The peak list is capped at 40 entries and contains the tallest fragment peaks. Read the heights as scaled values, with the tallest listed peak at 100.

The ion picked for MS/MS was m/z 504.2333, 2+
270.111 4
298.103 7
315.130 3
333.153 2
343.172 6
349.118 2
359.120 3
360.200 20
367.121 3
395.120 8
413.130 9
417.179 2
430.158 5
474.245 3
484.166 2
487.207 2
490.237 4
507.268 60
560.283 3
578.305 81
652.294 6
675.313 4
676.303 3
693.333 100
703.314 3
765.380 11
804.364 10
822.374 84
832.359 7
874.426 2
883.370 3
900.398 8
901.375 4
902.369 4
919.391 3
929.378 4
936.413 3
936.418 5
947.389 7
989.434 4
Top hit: ANEDAFNAR
Est. probability: 99%
Modified residues: none
Formula: C41H62N14O16
Intensity explained: 80%
Bonds covered: 6 of 8
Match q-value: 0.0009
Protein match: Minor head protein (A0AB39AIH1)
Observed mass: 1006.452 Da
Peak annotations: y3 +NAR (360.200) | y4 +F (507.268) | y5 +A (578.305) | y6 +D (693.333) | y7 +E (822.374) | y8 +N (936.418) | b3 +ANE (315.130) | b4 +D (430.158) | y3-NH3 (343.172) | y4-NH3 (490.237) | y6-NH3 (676.303) | y7-H2O (804.364) | y8-NH3 (919.391) | b3-NH3 (298.103) | b4-NH3 (413.130) | b5-NH3 (484.166) | internal NED (359.120)

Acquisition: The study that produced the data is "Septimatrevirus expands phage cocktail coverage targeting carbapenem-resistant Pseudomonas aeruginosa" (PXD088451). Proteins were cut into peptides with trypsin. These spectra were measured on timsTOF HT.